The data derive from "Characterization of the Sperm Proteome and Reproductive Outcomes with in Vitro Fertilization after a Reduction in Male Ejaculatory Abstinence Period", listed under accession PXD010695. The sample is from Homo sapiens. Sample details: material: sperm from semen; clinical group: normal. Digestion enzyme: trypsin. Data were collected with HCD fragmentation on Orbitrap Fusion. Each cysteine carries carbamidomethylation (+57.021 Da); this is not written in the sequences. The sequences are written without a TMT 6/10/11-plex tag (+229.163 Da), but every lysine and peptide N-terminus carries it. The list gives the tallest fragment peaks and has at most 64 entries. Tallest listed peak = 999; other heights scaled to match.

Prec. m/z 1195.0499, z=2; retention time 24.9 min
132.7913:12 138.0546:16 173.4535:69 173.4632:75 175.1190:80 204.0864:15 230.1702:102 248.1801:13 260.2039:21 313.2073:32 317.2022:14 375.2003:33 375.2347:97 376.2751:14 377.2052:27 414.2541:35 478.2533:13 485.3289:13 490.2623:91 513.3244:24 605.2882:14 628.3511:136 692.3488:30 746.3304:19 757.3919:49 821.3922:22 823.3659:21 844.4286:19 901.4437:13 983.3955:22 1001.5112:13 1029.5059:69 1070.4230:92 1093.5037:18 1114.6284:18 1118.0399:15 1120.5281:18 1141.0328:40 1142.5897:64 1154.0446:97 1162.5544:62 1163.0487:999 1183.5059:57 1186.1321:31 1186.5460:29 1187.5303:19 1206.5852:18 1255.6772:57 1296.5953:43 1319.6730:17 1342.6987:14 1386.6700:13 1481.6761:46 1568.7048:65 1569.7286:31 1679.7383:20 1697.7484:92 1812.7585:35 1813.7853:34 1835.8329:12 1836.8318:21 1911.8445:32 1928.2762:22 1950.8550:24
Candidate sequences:
* M[Oxidation]TVDESGQLISCSMDDTVR	very strong, 99%
Formula: C92[13C]4H162N25[15N]O38S3
Monoisotopic mass: 2388.0810 Da
Precursor error: +1.8 ppm
Cleavages seen: 15 of 18
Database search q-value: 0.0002
Protein match: WD repeat-containing protein 1 (WDR1, O75083)
Protein positions: 371-389
Organism: Homo sapiens
Measured neutral mass: 2388.085 Da
Residues the ladder does not order: G7-Q8, S13-M14, T17-V18
Peak assignments:
* 175.1190 = y1
* 230.1702 = cleaved tag
* 375.2347 = y3
* 377.2052 = b1
* 414.2541 = b2-CH4SO
* 478.2533 = b2
* 490.2623 = y4
* 513.3244 = b3-CH4SO
* 605.2882 = y5
* 628.3511 = b4-CH4SO
* 692.3488 = b4
* 757.3919 = b5-CH4SO
* 821.3922 = b5
* 823.3659 = y7
* 844.4286 = b6-CH4SO
* 901.4437 = b7-CH4SO
* 983.3955 = y8
* 1029.5059 = b8-CH4SO
* 1070.4230 = y9
* 1093.5037 = b8
* 1142.5897 = b9-CH4SO
* 1163.0487 = parent-CH4SO++
* 1183.5059 = y10
* 1206.5852 = b9
* 1255.6772 = b10-CH4SO
* 1296.5953 = y11
* 1319.6730 = b10
* 1342.6987 = b11-CH4SO
* 1481.6761 = y13
* 1568.7048 = y14
* 1679.7383 = y15-H2O
* 1697.7484 = y15
* 1812.7585 = y16
* 1835.8329 = b15-CH4SO
* 1836.8318 = b15-CH4SO iso1
* 1911.8445 = y17
* 1950.8550 = b16-CH4SO